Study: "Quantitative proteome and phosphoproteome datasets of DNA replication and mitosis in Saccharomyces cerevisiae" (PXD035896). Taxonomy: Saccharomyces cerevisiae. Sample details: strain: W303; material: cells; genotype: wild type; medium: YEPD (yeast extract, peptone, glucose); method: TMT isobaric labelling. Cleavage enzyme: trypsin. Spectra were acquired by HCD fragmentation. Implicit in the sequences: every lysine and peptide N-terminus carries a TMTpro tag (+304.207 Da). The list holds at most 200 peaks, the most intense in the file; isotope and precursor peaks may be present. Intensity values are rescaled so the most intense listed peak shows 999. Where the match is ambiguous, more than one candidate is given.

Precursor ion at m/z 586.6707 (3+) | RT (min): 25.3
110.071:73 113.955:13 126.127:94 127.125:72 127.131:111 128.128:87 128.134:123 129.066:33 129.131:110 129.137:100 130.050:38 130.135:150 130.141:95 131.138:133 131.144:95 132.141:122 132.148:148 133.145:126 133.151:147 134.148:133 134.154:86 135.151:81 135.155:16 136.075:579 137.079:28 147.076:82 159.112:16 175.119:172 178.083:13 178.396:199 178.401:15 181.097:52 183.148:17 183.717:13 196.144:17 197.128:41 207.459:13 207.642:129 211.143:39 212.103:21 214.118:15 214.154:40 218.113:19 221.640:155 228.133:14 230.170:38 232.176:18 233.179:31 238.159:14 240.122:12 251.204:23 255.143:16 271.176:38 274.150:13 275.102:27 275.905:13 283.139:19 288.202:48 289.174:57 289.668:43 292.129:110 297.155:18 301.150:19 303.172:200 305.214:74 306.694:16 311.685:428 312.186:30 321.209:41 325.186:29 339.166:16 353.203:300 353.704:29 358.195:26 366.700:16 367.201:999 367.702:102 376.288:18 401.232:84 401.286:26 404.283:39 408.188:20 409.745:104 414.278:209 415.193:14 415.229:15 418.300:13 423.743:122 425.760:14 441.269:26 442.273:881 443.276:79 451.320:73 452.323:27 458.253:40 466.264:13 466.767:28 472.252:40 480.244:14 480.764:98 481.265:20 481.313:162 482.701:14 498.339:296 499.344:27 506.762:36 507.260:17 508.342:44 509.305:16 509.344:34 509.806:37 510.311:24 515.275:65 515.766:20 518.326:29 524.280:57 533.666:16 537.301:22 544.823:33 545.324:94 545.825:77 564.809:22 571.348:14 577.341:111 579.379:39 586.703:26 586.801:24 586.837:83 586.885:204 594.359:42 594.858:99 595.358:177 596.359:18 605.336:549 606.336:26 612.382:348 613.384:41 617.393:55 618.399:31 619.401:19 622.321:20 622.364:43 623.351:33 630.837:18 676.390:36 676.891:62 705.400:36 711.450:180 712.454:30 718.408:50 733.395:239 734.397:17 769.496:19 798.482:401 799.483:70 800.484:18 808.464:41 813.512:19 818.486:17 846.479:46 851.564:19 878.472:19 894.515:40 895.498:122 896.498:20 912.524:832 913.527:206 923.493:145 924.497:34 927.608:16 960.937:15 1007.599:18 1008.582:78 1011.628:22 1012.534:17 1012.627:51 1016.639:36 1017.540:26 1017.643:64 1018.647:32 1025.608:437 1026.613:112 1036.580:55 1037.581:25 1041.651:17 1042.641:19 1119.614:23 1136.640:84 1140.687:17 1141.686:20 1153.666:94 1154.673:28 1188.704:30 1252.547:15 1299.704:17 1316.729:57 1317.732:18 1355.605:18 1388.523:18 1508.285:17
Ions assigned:
- 175.119: y1 +R
- 288.202: y2 +L
- 401.286: y3 +L
- 498.339: y4 +P
- 612.382: y5 +N
- 306.694: y5^2+
- 711.450: y6 +V
- 798.482: y7 +S
- 912.524: y8 +N
- 1025.608: y9 +I
- 1153.666: y10 +Q
- 577.341: y10^2+
- 1316.729: y11 +Y
- 442.273: b1 +H
- 221.640: b1^2+
- 605.336: b2 +Y
- 303.172: b2^2+
- 733.395: b3 +Q
- 367.201: b3^2+
- 846.479: b4 +I
- 423.743: b4^2+
- 480.764: b5^2+ +N
- 524.280: b6^2+ +S
- 630.837: b8^2+ +VN
- 271.176: y2-NH3
- 481.313: y4-NH3
- 595.358: y5-NH3
- 894.515: y8-H2O
- 895.498: y8-NH3
- 1007.599: y9-H2O
- 1008.582: y9-NH3
- 1136.640: y10-NH3
- 1299.704: y11-NH3
- 358.195: b3-H2O^2+
- 415.229: b4-NH3^2+
- 472.252: b5-NH3^2+
- 515.275: b6-H2O^2+
- 515.766: b6-NH3^2+
- 564.809: b7-H2O^2+
- 622.321: b8-NH3^2+
- 414.278: a1
- 705.400: a3
- 818.486: a4
- 183.148: int PL-CO
- 211.143: int PL
- 212.103: int NP
- 214.118: int VN
- 228.133: int IN
- 283.139: int NSV-H2O
- 292.129: int YQ
- 301.150: int NSV
- 325.186: int NPL
- 415.193: int NSVN
- 110.071: imm. H
- 136.075: imm. Y
- 305.214: intact tag
- 126.127: tag reporter
- 127.125: tag reporter
- 127.131: tag reporter
- 128.128: tag reporter
- 128.134: tag reporter
- 129.131: tag reporter
- 129.137: tag reporter
- 130.135: tag reporter
- 130.141: tag reporter
- 131.138: tag reporter
- 131.144: tag reporter
- 132.141: tag reporter
- 132.148: tag reporter
- 133.145: tag reporter
- 133.151: tag reporter
- 134.148: tag reporter
- 134.154: tag reporter
- 135.151: tag reporter
- 135.155: tag reporter
- 137.079: imm. Y isotope
- 367.702: b3^2+ isotope
- 443.276: b1 isotope
- 481.265: b5^2+ isotope
- 499.344: y4 isotope
- 596.359: y5-NH3 isotope
- 606.336: b2 isotope
- 613.384: y5 isotope
- 712.454: y6 isotope
- 734.397: b3 isotope
- 799.483: y7 isotope
- 800.484: y7 2nd isotope
- 896.498: y8-NH3 isotope
- 913.527: y8 isotope
- 1026.613: y9 isotope
- 1154.673: y10 isotope
- 1317.732: y11 isotope
Possible peptides:
1. HYQINSVNPLLR | confident, 99%
Mods: only the fixed ones
Chemical formula: C73[13C]7H129N21[15N]2O21
Monoisotopic mass: 1756.9909 Da
Backbone bonds with an ion: 11 of 11
Source protein: RNA-binding protein PIN4 (PIN4, P34217)
Protein positions: 525-536
Neutral mass: 1756.990 Da
Cleavage: one end was not made by the enzyme
Order not shown by the fragments: none